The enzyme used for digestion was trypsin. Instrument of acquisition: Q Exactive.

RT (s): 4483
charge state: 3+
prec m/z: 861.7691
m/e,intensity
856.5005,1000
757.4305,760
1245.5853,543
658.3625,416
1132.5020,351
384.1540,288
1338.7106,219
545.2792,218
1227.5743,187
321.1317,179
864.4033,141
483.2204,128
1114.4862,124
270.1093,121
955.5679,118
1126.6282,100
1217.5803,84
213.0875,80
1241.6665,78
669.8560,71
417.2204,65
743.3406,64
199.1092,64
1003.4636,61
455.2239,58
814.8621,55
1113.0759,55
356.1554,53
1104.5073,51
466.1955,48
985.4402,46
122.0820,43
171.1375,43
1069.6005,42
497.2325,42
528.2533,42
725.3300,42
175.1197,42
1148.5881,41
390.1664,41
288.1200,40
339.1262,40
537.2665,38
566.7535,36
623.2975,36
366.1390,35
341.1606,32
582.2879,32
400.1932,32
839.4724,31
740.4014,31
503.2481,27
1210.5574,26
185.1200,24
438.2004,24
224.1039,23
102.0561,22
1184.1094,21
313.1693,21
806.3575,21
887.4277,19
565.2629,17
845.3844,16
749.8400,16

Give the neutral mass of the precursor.
2582.285 Da, which is the difference m/z − 1.00728 multiplied by 3.

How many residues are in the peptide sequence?
It contains 23 residues.

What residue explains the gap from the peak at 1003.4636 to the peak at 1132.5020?
gap=129.0384; residue=glutamate (E); residue mass=129.0426

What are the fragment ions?
a1 (102.06), y1 (175.12), internal-PD (213.09), b3-H2O (270.11), b3 (288.12), internal-PDGN (384.15), internal-PYE (390.17), y3-NH3 (400.19), y3 (417.22), internal-PDGNV (483.22), internal-PYEL (503.25), y4-NH3 (528.25), y4 (545.28), b10 2+ (566.75), internal-PDGNVV (582.29), b11 2+ (623.30), y5 (658.36), y12 2+ (669.86), b7-H2O (725.33), y6-NH3 (740.40), b7 (743.34), y6 (757.43), b15-NH3 2+ (806.36), b15 2+ (814.86), y7-NH3 (839.47), y7 (856.50), b16 2+ (864.40), y8 (955.57), b9-H2O (985.44), b9 (1003.46), y9 (1069.60), a10 (1104.51), y19 2+ (1113.08), b10-H2O (1114.49), y10 (1126.63), b10 (1132.50), y20 2+ (1148.59), y21 2+ (1184.11), b11-H2O (1227.57), y11 (1241.67), b11 (1245.59), y12 (1338.71)

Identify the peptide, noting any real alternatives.
ESAANNRPYELPDGNVVVIQNQR
Probability correct: 99%

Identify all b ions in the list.
b3, b7, b9, b10, b11, b15 and b16.

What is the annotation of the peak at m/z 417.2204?
m/z 417.2204 is labelled y3, which refers to the last 3 residues (NQR), charge 1+.

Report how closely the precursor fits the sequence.
Theory gives m/z 861.7685; the error is then +0.7 ppm.

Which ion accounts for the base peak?
The m/z 856.5005 peak is y7, meaning the last 7 residues (VVIQNQR), charge 1+.